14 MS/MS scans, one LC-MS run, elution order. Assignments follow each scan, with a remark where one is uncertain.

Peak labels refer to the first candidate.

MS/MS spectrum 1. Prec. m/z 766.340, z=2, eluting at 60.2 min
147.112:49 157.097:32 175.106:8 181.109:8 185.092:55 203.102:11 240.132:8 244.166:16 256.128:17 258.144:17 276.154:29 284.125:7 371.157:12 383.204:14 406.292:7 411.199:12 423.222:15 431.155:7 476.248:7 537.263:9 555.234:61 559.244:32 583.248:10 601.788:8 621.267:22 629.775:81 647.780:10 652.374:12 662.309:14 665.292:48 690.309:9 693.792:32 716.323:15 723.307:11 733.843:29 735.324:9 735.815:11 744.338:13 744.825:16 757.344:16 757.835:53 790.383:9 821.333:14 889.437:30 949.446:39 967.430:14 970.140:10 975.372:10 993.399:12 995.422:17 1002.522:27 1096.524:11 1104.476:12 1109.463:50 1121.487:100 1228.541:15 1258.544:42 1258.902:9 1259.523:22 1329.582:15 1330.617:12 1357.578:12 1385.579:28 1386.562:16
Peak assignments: no ion series assigned
Rank 1: none found

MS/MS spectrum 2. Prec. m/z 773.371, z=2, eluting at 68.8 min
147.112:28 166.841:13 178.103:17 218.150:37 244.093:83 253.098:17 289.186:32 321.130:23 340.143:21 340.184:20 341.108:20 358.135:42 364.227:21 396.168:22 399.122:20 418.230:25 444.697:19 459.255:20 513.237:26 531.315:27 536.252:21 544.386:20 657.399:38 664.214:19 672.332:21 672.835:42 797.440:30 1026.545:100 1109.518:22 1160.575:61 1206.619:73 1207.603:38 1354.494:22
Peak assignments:
147.112: y1
218.150: y2
289.186: y3
418.230: y4
531.315: y5
672.332: y12++
396.168: b4
321.130: b3-H2O
672.835: y12++ M+1
Rank 1: NSHGFIENDLEAAK selected as M+1 - very high
Matched intensity: 25%
Bonds covered: 7 of 13
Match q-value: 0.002
Organism: Bdellovibrio bacteriovorus

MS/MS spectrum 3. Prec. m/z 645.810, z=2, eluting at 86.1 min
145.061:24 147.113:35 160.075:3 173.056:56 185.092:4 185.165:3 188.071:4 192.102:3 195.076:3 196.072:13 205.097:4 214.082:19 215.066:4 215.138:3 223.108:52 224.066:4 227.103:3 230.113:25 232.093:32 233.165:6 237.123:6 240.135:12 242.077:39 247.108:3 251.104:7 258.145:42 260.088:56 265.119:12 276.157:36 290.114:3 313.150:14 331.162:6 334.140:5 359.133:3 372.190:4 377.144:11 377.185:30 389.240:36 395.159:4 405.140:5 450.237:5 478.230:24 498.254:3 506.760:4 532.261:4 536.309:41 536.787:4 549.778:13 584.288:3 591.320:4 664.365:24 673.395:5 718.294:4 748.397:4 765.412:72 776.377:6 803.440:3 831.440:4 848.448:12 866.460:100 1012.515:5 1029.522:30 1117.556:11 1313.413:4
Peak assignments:
147.113: y1
276.157: y2
389.240: y3
536.309: y4
664.365: y5
765.412: y6
866.460: y7
1029.522: y8
173.056: b2
260.088: b3
258.145: y2-H2O
748.397: y6-NH3
848.448: y7-H2O
549.778: y9-H2O++
242.077: b3-H2O
405.140: b4-H2O
145.061: a2
232.093: a3
223.108: internal-SY-CO
230.113: internal-TQ
237.123: internal-YT-CO
247.108: internal-YT-H2O
251.104: internal-SY
265.119: internal-YT
313.150: internal-TTQ-H2O
331.162: internal-TTQ
478.230: internal-TTQF
Rank 1: DGSYTTQFIEK selected as M+2 - very high
Matched intensity: 79%
Bonds covered: 9 of 10
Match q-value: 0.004

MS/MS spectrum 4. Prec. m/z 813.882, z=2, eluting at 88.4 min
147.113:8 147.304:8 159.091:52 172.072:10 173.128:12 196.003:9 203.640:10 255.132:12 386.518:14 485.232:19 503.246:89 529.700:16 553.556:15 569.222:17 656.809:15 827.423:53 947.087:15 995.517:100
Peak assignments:
147.113: y1
503.246: y5
827.423: y8
995.517: y10
172.072: b2
485.232: y5-H2O
159.091: W immonium
Rank 1: GNWDGTPAPNLPGDSK selected as M+1 - high
Matched intensity: 70%
Bonds covered: 5 of 15
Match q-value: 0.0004
Organism: Bdellovibrio bacteriovorus

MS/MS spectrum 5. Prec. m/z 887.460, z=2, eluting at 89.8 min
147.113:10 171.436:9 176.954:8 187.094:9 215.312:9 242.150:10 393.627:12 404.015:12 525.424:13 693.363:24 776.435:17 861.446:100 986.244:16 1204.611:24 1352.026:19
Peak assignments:
147.113: y1
693.363: y6
861.446: y8
242.150: b2
Rank 1: IQGTAVSNAAPAN[+0.9840]GNFLK - moderate or IQGTAVSNAAPANGN[+0.9840]FLK - very low
Organism: Bdellovibrio bacteriovorus

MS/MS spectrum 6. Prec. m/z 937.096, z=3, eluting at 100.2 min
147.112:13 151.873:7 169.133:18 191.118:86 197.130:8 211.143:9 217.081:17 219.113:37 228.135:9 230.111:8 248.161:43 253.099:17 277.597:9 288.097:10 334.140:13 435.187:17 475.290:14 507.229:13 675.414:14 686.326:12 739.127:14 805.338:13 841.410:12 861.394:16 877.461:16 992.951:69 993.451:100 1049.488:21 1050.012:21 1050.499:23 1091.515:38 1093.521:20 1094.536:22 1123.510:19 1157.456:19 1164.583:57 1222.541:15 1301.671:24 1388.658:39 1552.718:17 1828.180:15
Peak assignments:
147.112: y1
248.161: y2
475.290: y4
675.414: y6
877.461: y8
1093.521: y10
1164.583: y11
1388.658: y13
992.951: y18++
1049.488: y19++
219.113: b2
334.140: b3
435.187: b4
686.326: y13-NH3++
191.118: a2
217.081: internal-DT
228.135: internal-IN
993.451: y18++ M+1
Rank 1: AFDTQM[+15.9949]ISSMQYSHATDSDSINLTK selected as M+2 - high
Matched intensity: 62%
Bonds covered: 13 of 24
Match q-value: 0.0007
Organism: Bdellovibrio bacteriovorus

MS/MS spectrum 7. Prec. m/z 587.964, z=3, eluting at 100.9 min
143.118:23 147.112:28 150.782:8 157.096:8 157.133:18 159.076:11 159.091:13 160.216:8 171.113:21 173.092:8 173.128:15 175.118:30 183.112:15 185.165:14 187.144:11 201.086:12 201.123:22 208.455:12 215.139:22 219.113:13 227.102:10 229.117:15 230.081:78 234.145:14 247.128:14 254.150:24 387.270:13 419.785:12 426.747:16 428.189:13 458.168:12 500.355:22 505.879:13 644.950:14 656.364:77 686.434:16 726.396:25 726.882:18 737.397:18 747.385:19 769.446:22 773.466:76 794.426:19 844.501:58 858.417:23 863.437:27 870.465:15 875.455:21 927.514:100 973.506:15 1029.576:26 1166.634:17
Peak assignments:
175.118: y1
387.270: y3
500.355: y4
686.434: y5
773.466: y6
844.501: y7
1029.576: y9
1166.634: y10
726.396: y13++
159.091: W immonium
Rank 1: YM[+15.9949]GVEHNAASWLVLR - very high
Matched intensity: 25%
Bonds covered: 9 of 14
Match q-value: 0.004
Organism: Bdellovibrio bacteriovorus

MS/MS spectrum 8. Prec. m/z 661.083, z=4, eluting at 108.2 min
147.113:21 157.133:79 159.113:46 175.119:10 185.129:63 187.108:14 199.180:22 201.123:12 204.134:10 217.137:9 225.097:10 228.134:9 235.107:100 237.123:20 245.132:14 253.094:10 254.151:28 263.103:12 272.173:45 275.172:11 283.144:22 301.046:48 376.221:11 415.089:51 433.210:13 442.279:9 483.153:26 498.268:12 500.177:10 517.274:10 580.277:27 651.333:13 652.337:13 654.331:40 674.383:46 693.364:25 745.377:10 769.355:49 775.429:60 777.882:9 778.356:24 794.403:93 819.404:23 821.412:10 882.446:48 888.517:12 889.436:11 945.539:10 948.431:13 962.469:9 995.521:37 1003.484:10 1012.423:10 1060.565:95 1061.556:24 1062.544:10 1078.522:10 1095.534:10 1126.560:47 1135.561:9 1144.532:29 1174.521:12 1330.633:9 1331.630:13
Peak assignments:
147.113: y1
517.274: y4
654.331: y5
769.355: y6
882.446: y7
995.521: y8
498.268: y8++
1126.560: y9
889.436: y16++
1003.484: y18++
1135.561: y20++
819.404: y22+++
185.129: b2
1062.544: b20++
433.210: y7-NH3++
254.151: b3-H2O
157.133: a2
Rank 1: LASVTYIDHSVGDGVMLLDHQQNK selected as M+1 - high
Matched intensity: 31%
Bonds covered: 11 of 23
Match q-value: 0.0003
Organism: Bdellovibrio bacteriovorus

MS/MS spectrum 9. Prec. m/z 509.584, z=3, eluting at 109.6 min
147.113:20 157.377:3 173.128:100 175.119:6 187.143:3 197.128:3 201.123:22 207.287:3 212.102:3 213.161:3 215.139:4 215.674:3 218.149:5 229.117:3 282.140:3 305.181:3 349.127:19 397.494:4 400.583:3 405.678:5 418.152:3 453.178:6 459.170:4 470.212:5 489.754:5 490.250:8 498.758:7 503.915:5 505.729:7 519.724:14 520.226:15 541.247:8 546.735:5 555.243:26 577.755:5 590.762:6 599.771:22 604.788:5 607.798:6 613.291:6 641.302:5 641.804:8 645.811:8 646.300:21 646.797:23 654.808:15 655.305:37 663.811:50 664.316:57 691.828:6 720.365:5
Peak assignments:
147.113: y1
218.149: y2
305.181: y3
498.758: y9++
613.291: y11++
663.811: y12++
720.365: y13++
201.123: b2
489.754: y9-H2O++
654.808: y12-H2O++
655.305: y12-NH3++
173.128: a2
503.915: parent-NH3+++
187.143: internal-LT-CO
197.128: internal-LT-H2O
213.161: internal-IV
215.139: internal-LT
664.316: y12++ M+1
Rank 1: SLTNDQIVEALSAK + a calcium ion in place of two protons (+37.947 Da) (site open) - high
Organism: Bdellovibrio bacteriovorus

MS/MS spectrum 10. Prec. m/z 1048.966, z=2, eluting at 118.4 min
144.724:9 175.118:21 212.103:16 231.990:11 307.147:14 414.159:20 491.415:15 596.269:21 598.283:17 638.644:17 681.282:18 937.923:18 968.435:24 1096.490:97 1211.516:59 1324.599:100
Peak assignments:
175.118: y1
596.269: y4
968.435: y8
1096.490: y10
1211.516: y11
1324.599: y12
212.103: b2
414.159: internal-PNSD
Rank 1: NPNSDMILDGASGLDEYER selected as M+1 - high
Matched intensity: 75%
Bonds covered: 7 of 18
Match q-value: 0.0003
Organism: Bdellovibrio bacteriovorus

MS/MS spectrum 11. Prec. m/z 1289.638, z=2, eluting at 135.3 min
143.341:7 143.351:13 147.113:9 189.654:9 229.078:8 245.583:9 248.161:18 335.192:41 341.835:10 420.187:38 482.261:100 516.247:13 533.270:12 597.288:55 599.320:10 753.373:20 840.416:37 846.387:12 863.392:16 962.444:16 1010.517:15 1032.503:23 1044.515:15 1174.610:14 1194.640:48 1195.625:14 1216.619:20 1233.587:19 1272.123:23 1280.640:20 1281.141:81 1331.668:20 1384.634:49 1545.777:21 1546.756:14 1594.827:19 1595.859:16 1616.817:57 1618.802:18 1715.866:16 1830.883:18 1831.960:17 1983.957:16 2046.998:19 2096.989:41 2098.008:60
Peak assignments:
147.113: y1
248.161: y2
335.192: y3
482.261: y4
597.288: y5
753.373: y7
840.416: y8
1010.517: y10
1194.640: y12
1545.777: y15
1616.817: y16
1715.866: y17
533.270: b5
863.392: b8
962.444: b9
1384.634: b13
2096.989: b21
516.247: b5-NH3
1280.640: parent-H2O++
1281.141: parent-NH3++
420.187: internal-SFNA
2098.008: b21 M+1
Rank 1: ISFNASENVATLDALGLSGVDFSTK with a sodium ion in place of a proton (+21.982 Da); the site is not settled - high
Organism: Bdellovibrio bacteriovorus

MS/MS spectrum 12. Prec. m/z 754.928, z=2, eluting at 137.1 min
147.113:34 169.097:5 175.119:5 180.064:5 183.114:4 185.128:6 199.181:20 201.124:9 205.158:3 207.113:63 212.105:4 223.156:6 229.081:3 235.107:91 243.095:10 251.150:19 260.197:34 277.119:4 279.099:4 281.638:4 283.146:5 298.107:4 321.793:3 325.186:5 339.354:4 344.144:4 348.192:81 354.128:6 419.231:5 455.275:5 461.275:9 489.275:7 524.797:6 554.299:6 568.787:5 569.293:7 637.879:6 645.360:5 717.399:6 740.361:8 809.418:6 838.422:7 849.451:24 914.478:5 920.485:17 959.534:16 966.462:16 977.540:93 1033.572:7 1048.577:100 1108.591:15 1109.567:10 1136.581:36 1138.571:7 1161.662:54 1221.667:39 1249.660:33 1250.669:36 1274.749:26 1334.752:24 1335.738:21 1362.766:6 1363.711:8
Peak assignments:
147.113: y1
260.197: y2
977.540: y8
489.275: y8++
1048.577: y9
524.797: y9++
1161.662: y10
1274.749: y11
637.879: y11++
235.107: b2
348.192: b3
461.275: b4
966.462: b8
1136.581: b10
1249.660: b11
959.534: y8-H2O
207.113: a2
1221.667: a11
169.097: internal-AP
185.128: internal-IA
1250.669: b11 M+1
Rank 1: SFLIAPWEVAILK with a sodium ion in place of a proton (+21.982 Da) (unlocalised) - high
Organism: Bdellovibrio bacteriovorus

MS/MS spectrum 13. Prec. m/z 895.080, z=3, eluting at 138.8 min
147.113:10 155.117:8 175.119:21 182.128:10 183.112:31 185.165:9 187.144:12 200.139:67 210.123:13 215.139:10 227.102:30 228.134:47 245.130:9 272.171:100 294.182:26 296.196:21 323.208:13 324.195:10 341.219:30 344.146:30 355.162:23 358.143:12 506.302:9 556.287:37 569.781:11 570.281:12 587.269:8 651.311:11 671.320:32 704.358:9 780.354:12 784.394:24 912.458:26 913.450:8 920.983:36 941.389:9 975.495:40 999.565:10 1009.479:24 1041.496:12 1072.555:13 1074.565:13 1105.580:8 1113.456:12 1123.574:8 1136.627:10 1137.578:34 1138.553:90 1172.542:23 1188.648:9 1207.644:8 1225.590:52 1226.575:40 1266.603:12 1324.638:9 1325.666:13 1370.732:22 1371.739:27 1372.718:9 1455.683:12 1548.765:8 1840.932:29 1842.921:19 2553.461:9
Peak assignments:
175.119: y1
556.287: y4
671.320: y5
784.394: y6
912.458: y7
1041.496: y8
1138.553: y9
569.781: y9++
1225.590: y10
1324.638: y11
1455.683: y12
913.450: y15++
344.146: b3
1113.456: b9
355.162: internal-PEQ
570.281: y9++ M+1
Rank 1: DDLYEGYQEIMVSPEQIDAFYR selected as M+2 - very high
Matched intensity: 30%
Bonds covered: 13 of 21
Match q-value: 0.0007
Organism: Bdellovibrio bacteriovorus

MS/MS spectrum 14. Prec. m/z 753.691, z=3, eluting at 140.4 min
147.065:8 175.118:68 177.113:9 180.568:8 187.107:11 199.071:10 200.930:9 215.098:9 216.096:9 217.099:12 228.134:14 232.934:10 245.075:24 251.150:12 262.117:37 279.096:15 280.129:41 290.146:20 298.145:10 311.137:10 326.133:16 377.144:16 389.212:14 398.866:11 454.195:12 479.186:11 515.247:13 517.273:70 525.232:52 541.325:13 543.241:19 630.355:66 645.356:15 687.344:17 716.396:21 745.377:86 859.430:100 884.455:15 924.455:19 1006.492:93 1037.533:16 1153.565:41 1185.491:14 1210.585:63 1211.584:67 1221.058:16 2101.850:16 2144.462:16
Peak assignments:
175.118: y1
290.146: y2
389.212: y3
517.273: y4
630.355: y5
745.377: y6
859.430: y7
1006.492: y8
1153.565: y9
1210.585: y10
245.075: b2
543.241: b5
326.133: b3-H2O
454.195: b4-H2O
525.232: b5-H2O
515.247: a5
228.134: internal-VQ
262.117: internal-FN
377.144: internal-FND
1211.584: y10 M+1
Rank 1: EDVQALFNMGFFNDIQVDR selected as M+1 - very high
Matched intensity: 70%
Bonds covered: 12 of 18
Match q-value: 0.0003
Organism: Bdellovibrio bacteriovorus

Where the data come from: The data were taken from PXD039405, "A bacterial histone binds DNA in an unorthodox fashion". For digestion, trypsin was used. The fragmentation method was HCD.